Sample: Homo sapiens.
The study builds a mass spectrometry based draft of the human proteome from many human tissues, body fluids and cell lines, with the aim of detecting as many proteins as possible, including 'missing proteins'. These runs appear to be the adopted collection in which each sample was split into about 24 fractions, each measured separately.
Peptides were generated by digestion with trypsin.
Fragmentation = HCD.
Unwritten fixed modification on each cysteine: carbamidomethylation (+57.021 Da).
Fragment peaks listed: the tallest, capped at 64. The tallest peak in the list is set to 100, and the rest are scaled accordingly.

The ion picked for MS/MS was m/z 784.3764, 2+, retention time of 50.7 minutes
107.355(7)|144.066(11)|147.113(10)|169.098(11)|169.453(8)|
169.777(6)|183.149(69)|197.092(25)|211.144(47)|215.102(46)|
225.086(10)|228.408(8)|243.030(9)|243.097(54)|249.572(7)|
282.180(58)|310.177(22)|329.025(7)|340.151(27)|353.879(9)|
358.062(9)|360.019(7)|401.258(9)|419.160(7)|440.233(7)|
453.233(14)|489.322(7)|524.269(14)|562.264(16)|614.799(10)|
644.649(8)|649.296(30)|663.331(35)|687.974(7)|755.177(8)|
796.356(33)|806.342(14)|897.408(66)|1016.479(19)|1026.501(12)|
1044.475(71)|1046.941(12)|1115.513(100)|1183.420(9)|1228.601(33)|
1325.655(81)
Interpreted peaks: y1 +K 147.113, y2 +Y 310.177, y4 +HD 562.264, y5 +S 649.296, y6 +F 796.356, y7 +T 897.408, y8 +F 1044.475, y9 +A 1115.513, y10 +L 1228.601, y10++ 614.799, y11 +P 1325.655, y11++ 663.331, b2 +(ac)-AE 243.097, b3 +P 340.151, b4 +L 453.233, b5 +A 524.269, b2-H2O 225.086, a2 215.102, int(PL-CO) 183.149, int(PL) 211.144, int(PLA) 282.180
Best hit: (ac)-AEPLAFTFSHDYK
Probability: 99%
Mass error: +1.8 ppm
Matched intensity: 78%
Precursor neutral mass: 1566.738 Da